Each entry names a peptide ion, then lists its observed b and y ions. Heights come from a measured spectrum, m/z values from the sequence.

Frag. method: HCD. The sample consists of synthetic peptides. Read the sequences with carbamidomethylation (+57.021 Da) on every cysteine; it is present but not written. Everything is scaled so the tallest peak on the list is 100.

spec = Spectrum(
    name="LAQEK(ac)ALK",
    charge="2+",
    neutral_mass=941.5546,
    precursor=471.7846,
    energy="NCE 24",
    mz=np.array([147.113,185.128,260.197,313.187,331.234,379.724,415.243,442.230,501.340,612.335,630.382,683.372,758.441,796.456,829.478]),
    intensity=np.array([14,46,7,8,8,42,15,3,11,4,39,6,100,4,61]),
    assignment=["y1","b2","y2","b3","y3","y6 2+","y7 2+","b4","y4","b5","y5","b6","y6","b7","y7"]
)

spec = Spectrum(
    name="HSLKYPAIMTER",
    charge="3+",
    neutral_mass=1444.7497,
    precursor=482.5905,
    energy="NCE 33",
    mz=np.array([175.119,225.098,304.162,315.174,338.182,363.700,399.219,405.209,409.215,455.761,466.277,536.250,611.337,629.341,649.334,654.853,720.371,797.430,817.424,980.487]),
    intensity=np.array([37,33,5,17,10,9,23,32,33,4,16,100,31,12,87,2,60,6,61,10]),
    assignment=["y1","b2","y2","b5 2+","b3","b6 2+","b7 2+","y3","y7 2+","b8 2+","b4","y4","y10 2+","b5","y5","y11 2+","y6","b7","y7","y8"]
)

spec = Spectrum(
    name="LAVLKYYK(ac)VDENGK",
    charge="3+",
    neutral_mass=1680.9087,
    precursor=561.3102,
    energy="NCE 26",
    mz=np.array([147.113,185.128,204.134,284.197,318.177,331.161,416.214,447.220,511.308,560.842,562.247,579.277,643.325,661.315,688.439,699.867,749.401,784.920,831.421,851.503,994.484,1021.608,1157.547,1285.642]),
    intensity=np.array([1,27,2,6,3,1,2,5,1,2,15,1,29,15,2,44,100,63,6,2,9,2,17,3]),
    assignment=["y1","b2","y2","b3","y3","y6 2+","y7 2+","y4","b8 2+","b9 2+","y5","y9 2+","y10 2+","y6","b6","y11 2+","y12 2+","y13 2+","y7","b7","y8","b8","y9","y10"]
)

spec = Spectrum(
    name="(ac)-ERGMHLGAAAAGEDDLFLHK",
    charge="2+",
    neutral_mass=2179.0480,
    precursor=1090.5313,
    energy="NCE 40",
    mz=np.array([147.113,284.172,328.162,385.183,397.256,516.224,518.753,544.324,554.272,582.783,647.304,653.282,657.408,704.817,762.331,766.366,818.873,823.388,894.425,965.462,1036.499,1107.536,1164.558,1293.600,1408.627,1523.654]),
    intensity=np.array([20,92,14,6,19,13,66,9,35,17,11,38,8,21,100,26,9,16,20,24,18,14,7,11,26,58]),
    assignment=["y1","y2","b2","b3","y3","b4","b10 2+","y4","b11 2+","b12 2+","b13 2+","b5","y5","b14 2+","b15 2+","b6","b16 2+","b7","b8","b9","b10","b11","b12","b13","b14","b15"]
)

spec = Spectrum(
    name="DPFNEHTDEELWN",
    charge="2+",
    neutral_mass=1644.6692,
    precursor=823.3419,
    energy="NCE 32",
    mz=np.array([133.061,213.087,319.140,360.155,432.224,474.198,478.691,543.212,603.241,607.733,664.276,740.300,757.315,841.348,956.374,1085.417,1214.460,1327.544,1513.623]),
    intensity=np.array([32,10,57,6,1,4,5,11,6,37,8,18,3,22,16,24,100,72,3]),
    assignment=["y1","b2","y2","b3","y3","b4","b8 2+","b9 2+","b5","b10 2+","b11 2+","b6","b12 2+","b7","b8","b9","b10","b11","b12"]
)

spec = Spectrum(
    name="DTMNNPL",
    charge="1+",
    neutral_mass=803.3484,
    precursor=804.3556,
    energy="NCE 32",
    mz=np.array([217.082,229.155,343.198,348.122,457.241,462.165,576.208]),
    intensity=np.array([13,100,10,6,2,18,23]),
    assignment=["b2","y2","y3","b3","y4","b4","b5"]
)

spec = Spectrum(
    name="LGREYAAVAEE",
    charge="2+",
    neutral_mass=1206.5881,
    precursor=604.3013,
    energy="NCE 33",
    mz=np.array([148.060,171.113,277.103,327.214,345.682,348.140,381.201,430.735,447.209,456.257,466.253,619.320,690.357,761.394,860.462,931.500,1060.542]),
    intensity=np.array([50,10,19,4,1,15,13,12,2,3,3,4,15,100,90,71,21]),
    assignment=["y1","b2","y2","b3","b6 2+","y3","b7 2+","b8 2+","y4","b4","b9 2+","b5","b6","b7","b8","b9","b10"]
)

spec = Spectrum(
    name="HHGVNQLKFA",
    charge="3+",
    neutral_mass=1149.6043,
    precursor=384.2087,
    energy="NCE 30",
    mz=np.array([138.066,166.577,183.113,216.111,237.123,273.133,275.125,332.147,337.162,365.218,431.215,478.302,545.258,606.361,673.316,786.401]),
    intensity=np.array([15,11,2,8,33,38,100,74,13,54,47,15,19,2,11,7]),
    assignment=["b2 2+","b3 2+","y3 2+","b4 2+","y2","b5 2+","b2","b3","b6 2+","y3","b4","y4","b5","y5","b6","b7"]
)

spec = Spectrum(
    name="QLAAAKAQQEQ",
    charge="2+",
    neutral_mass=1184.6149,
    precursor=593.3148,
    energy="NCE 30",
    mz=np.array([147.076,242.150,276.119,313.187,391.730,404.178,455.261,532.236,603.273,654.393,731.368,782.452,802.405,873.442,944.480,1039.553,1057.564]),
    intensity=np.array([79,42,14,18,4,9,5,4,10,6,26,6,37,42,100,5,9]),
    assignment=["y1","b2","y2","b3","b8 2+","y3","b5","y4","y5","b7","y6","b8","y7","y8","y9","b10","y10"]
)

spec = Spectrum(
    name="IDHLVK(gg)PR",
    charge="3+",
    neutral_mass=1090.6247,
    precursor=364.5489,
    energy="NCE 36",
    mz=np.array([136.589,175.119,229.118,272.172,366.177,479.261,514.310,578.330,613.378,726.462]),
    intensity=np.array([9,47,2,100,97,16,28,4,59,66]),
    assignment=["y2 2+","y1","b2","y2","b3","b4","y3","b5","y4","y5"]
)

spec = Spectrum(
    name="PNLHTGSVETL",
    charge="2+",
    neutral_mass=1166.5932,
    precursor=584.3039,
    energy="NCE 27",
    mz=np.array([132.102,212.103,233.150,325.187,354.177,362.192,403.711,462.246,468.233,518.757,563.294,605.314,620.315,706.362,707.347,806.416,843.421,935.458,956.505,1036.506,1070.548]),
    intensity=np.array([26,9,93,5,5,9,12,17,73,81,9,2,5,5,16,30,3,100,3,19,3]),
    assignment=["y1","b2","y2","b3","b7 2+","y3","b8 2+","b4","b9 2+","b10 2+","b5","y6","b6","y7","b7","b8","y8","b9","y9","b10","y10"]
)

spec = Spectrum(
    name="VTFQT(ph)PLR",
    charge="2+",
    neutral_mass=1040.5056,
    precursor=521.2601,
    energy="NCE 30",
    mz=np.array([175.119,201.123,347.668,385.256,421.202,471.726,566.270,694.328,841.397,942.444]),
    intensity=np.array([38,71,13,76,68,32,23,30,100,59]),
    assignment=["y1","b2","y5 2+","y3","y6 2+","y7 2+","y4","y5","y6","y7"]
)